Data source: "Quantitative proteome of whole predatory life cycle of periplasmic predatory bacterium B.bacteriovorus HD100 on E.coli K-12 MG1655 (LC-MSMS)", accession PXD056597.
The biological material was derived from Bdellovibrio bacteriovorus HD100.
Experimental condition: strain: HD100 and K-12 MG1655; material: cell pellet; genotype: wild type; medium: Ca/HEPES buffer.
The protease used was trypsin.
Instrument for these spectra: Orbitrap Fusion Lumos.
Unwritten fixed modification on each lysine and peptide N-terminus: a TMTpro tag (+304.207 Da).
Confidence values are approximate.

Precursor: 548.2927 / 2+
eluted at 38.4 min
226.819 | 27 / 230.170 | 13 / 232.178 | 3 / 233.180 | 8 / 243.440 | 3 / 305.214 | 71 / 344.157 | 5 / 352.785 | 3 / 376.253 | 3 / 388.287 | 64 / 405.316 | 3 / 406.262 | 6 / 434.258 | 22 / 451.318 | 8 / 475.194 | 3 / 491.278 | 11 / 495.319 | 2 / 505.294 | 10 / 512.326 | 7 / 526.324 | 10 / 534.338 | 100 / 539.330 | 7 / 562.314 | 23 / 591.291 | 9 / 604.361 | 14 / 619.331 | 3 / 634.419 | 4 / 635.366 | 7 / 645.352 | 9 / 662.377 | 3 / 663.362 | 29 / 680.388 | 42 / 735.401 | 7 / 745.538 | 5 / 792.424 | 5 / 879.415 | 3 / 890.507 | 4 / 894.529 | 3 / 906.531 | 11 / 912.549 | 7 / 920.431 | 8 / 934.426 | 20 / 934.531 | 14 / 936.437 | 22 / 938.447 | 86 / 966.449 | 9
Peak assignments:
y5	591.291
b1 +A	376.253
b2 +E	505.294
b3 +V	604.361
b4 +M	735.401
b5 +G	792.424
y3-NH3	344.157
y4-NH3	475.194
intact tag	305.214
ID: AEVMGER [90%]
Mods: only the fixed ones
Share of listed intensity explained: 17%
Bonds covered: 5 of 6
Protein's organism: Bdellovibrio bacteriovorus
Stretches of unproven order: E6-R7